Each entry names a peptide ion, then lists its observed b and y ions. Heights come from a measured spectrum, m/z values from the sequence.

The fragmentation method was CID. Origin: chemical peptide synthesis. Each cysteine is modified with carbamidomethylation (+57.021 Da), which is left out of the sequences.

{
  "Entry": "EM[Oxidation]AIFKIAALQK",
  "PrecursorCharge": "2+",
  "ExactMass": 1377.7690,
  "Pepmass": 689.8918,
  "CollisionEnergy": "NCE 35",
  "mz": [918.577, 625.370, 643.414, 771.509, 530.330, 1102.698, 551.853, 1031.661, 459.293, 1104.612, 1232.671, 920.491, 388.255, 348.122, 849.454, 461.206, 991.528, 608.275, 275.171, 277.085, 516.334, 736.370, 496.268, 1249.734, 386.258, 425.231, 322.211],
  "intensity": [100, 44, 38, 37, 31, 28, 25, 22, 22, 16, 13, 12, 11, 10, 10, 9, 9, 8, 8, 7, 7, 3, 2, 2, 1, 1, 1],
  "assignment": ["y8", "y11++", "y6", "y7", "y5", "y10", "y10++", "y9", "y4", "b10", "b11", "b8", "y3", "b3", "b7", "b4", "b9", "b5", "y2", "b2", "y9++", "b6", "b9++", "y11", "y7++", "b7++", "y6++"]
}

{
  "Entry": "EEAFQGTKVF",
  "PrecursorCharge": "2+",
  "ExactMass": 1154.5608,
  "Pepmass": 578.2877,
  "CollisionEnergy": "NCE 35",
  "mz": [495.748, 551.319, 990.489, 891.421, 265.155, 679.377, 393.250, 446.214, 662.278, 897.483, 826.446, 166.086, 763.326, 477.198, 605.257, 413.727, 494.297, 259.092, 449.245, 330.130, 276.163, 513.766, 340.192, 1026.526],
  "intensity": [100, 82, 63, 46, 33, 28, 26, 22, 21, 20, 15, 14, 13, 12, 11, 10, 9, 8, 7, 6, 5, 2, 1, 1],
  "assignment": ["b9++", "y5", "b9", "b8", "y2", "y6", "y3", "b8++", "b6", "y8", "y7", "y1", "b7", "b4", "b5", "y7++", "y4", "b2", "y8++", "b3", "y5++", "y9++", "y6++", "y9"]
}

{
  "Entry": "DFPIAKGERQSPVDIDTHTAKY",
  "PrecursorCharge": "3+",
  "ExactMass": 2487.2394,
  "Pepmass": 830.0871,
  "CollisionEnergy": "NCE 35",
  "mz": [884.947, 908.945, 1113.579, 720.367, 1008.511, 1090.043, 770.891, 972.992, 948.479, 1065.053, 1004.000, 713.378, 1054.524, 544.277, 1063.505, 737.862, 310.164, 310.176, 815.913, 1259.627, 482.261, 880.434, 360.155, 673.833, 935.471, 1014.537, 263.103, 473.239, 381.213, 630.317, 835.394, 619.320, 729.393, 507.772, 1229.627, 672.372, 663.844, 858.436, 1162.574, 360.687, 1346.659, 1154.090, 1142.595, 571.801, 1540.775, 1425.749, 1653.859, 1326.680, 1474.717, 418.201, 1630.818, 1768.886, 429.721, 365.200, 1869.934],
  "intensity": [100, 80, 80, 73, 68, 54, 53, 49, 42, 29, 25, 25, 21, 17, 15, 14, 12, 12, 11, 9, 8, 7, 7, 7, 6, 6, 6, 6, 5, 5, 5, 5, 4, 4, 4, 4, 4, 4, 3, 3, 2, 2, 2, 1, 1, 1, 1, 1, 1, 1, 1, 1, 1, 1, 1],
  "assignment": ["b16++", "y16++", "y20++", "y6", "y18++", "b20++", "b14++", "y17++", "y8", "y19++", "b18++", "b13++", "b19++", "b5", "y9", "y13++", "y5++", "y2", "y14++", "y11", "y4", "y15++", "b3", "y12++", "b17++", "b9", "b2", "b4", "y3", "y11++", "y7", "y5", "b7", "b9++", "b11", "b6", "b12++", "b8", "y10", "y6++", "y12", "b21++", "b10", "b10++", "b14", "b13", "b15", "b12", "y13", "y7++", "y14", "b16", "b8++", "b7++", "b17"]
}

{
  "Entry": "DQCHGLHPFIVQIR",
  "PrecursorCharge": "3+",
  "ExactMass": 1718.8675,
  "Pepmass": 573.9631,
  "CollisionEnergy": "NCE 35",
  "mz": [561.843, 546.738, 711.288, 628.414, 515.330, 738.898, 436.771, 590.353, 848.347, 658.883, 603.280, 872.535, 652.814, 775.482, 505.301, 424.677, 773.385, 473.203, 288.203, 175.119, 416.262, 598.204, 244.093, 404.123, 356.148, 388.245, 271.095, 258.169, 945.400, 1009.594, 1179.700, 1205.552, 1122.678, 1092.468, 1316.759],
  "intensity": [100, 81, 49, 47, 41, 40, 36, 34, 31, 28, 23, 23, 21, 21, 19, 14, 13, 13, 12, 12, 12, 10, 9, 6, 6, 5, 5, 4, 3, 3, 1, 1, 1, 1, 1],
  "assignment": ["y9++", "b9++", "b6", "y5", "y4", "y12++", "y7++", "y10++", "b7", "y11++", "b10++", "y7", "b11++", "y6", "y8++", "b7++", "b13++", "b8++", "y2", "y1", "y3", "b5", "b2", "b3", "b6++", "y6++", "b4++", "y4++", "b8", "y8", "y10", "b10", "y9", "b9", "y11"]
}

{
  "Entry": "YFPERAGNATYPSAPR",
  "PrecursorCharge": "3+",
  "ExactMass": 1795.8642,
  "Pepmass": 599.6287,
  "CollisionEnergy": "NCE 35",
  "mz": [743.873, 527.294, 635.796, 311.139, 554.265, 690.357, 264.150, 503.741, 791.405, 345.682, 430.241, 1270.585, 1107.522, 695.347, 684.323, 431.725, 537.234, 693.336, 817.408, 763.357, 552.775, 1006.474, 343.209, 935.437, 396.206, 630.826, 764.373, 468.222, 272.172, 811.884, 821.394, 382.690, 862.442, 411.201, 408.192, 175.119, 1033.506, 347.171, 976.485, 1104.543, 1454.670, 172.108],
  "intensity": [100, 22, 16, 9, 5, 4, 4, 2, 2, 2, 2, 2, 1, 1, 1, 1, 1, 1, 1, 1, 1, 1, 1, 1, 1, 1, 1, 1, 1, 1, 1, 1, 1, 1, 1, 1, 1, 1, 1, 1, 1, 1],
  "assignment": ["y14++", "y5", "b11++", "b2", "b10++", "y6", "y5++", "b9++", "y7", "y6++", "y4", "b11", "b10", "y13++", "b12++", "y8++", "b4", "b5", "y15++", "b14++", "y11++", "b9", "y3", "b8", "y7++", "y12++", "b6", "b8++", "y2", "b15++", "b7", "b6++", "y8", "b7++", "b3", "y1", "y10", "b5++", "y9", "y11", "b13", "y3++"]
}

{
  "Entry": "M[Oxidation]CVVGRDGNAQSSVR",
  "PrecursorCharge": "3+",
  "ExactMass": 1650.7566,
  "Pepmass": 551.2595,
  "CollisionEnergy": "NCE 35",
  "mz": [623.318, 672.853, 573.784, 407.142, 538.734, 448.251, 308.073, 545.273, 506.210, 576.310, 503.216, 752.868, 647.347, 719.333, 761.390, 361.219, 602.763, 417.683, 689.796, 646.280, 409.709, 446.194, 360.170, 818.411, 175.119, 739.330, 1005.424, 467.223, 563.232, 274.187, 324.177, 381.199, 834.360, 933.438, 1076.461, 891.381, 181.113, 1089.540, 1204.520],
  "intensity": [100, 74, 39, 24, 22, 14, 14, 13, 13, 12, 10, 9, 7, 6, 5, 4, 4, 3, 2, 2, 2, 2, 2, 2, 2, 2, 1, 1, 1, 1, 1, 1, 1, 1, 1, 1, 1, 1, 1],
  "assignment": ["y12++", "y13++", "y11++", "b3", "b10++", "y4", "b2", "y10++", "b4", "y5", "b9++", "y14++", "y6", "b6", "y7", "y3", "b11++", "b7++", "b13++", "b12++", "y8++", "b8++", "b6++", "y8", "y1", "b14++", "b9", "y9++", "b5", "y2", "y6++", "y7++", "b7", "y9", "b10", "b8", "y3++", "y10", "b11"]
}

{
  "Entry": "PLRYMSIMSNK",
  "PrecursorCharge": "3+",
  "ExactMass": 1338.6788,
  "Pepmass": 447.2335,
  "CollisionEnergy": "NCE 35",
  "mz": [479.228, 621.820, 565.278, 748.381, 431.236, 348.188, 592.312, 679.344, 374.694, 861.465, 331.178, 661.349, 597.294, 540.272, 261.156, 367.245, 340.176, 240.118, 147.113, 530.309, 296.660, 496.756, 211.144, 487.228, 265.658, 992.506, 184.126, 1079.538, 810.385, 973.448, 131.081],
  "intensity": [100, 67, 44, 36, 35, 32, 27, 27, 24, 19, 18, 18, 14, 10, 10, 10, 8, 8, 8, 8, 8, 6, 6, 5, 3, 3, 1, 1, 1, 1, 1],
  "assignment": ["y4", "y10++", "y9++", "b6", "b7++", "y3", "y5", "y6", "b6++", "b7", "b5++", "b5", "b10++", "b9++", "y2", "b3", "y6++", "y4++", "y1", "b4", "y5++", "b8++", "b2", "y8++", "b4++", "b8", "b3++", "b9", "y7", "y8", "y2++"]
}

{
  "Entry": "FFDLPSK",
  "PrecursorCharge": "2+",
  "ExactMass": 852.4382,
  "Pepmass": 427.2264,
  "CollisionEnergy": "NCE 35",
  "mz": [559.309, 295.144, 706.377, 331.198, 410.171, 444.282, 707.340, 523.255, 234.145, 353.692, 620.308, 147.113, 280.158],
  "intensity": [100, 28, 13, 9, 8, 8, 4, 2, 1, 1, 1, 1, 1],
  "assignment": ["y5", "b2", "y6", "y3", "b3", "y4", "b6", "b4", "y2", "y6++", "b5", "y1", "y5++"]
}